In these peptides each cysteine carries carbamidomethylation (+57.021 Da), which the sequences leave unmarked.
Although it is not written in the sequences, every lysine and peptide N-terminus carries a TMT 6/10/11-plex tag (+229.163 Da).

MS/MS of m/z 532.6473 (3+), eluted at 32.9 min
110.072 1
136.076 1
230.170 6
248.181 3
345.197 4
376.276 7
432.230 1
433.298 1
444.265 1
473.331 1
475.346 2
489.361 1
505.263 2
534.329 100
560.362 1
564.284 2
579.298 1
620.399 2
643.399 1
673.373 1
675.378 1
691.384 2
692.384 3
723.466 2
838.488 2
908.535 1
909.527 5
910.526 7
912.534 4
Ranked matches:
* SVSTSLESTVK [90%]
Mods: only the fixed ones | Calculated mass: 1594.9183 Da | Precursor mass error: +1.1 ppm | Bonds covered: 3 of 10 | Precursor neutral mass: 1594.920 Da | Order taken from the database: S1-S5, L6-T9
Marked peaks:
intact tag: 230.170
y1: 376.276
y6-H2O++: 444.265
y2: 475.346
b5-H2O: 673.373
b5: 691.384

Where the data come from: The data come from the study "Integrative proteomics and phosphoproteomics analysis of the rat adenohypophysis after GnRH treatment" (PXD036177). Sample from Rattus norvegicus. Sample conditions: material: adenohypophysis; multiplexed conditions: negative control and GnRH (gonadorelin) treated. Digested with trypsin. Fragmentation: HCD; instrument: Q Exactive HF.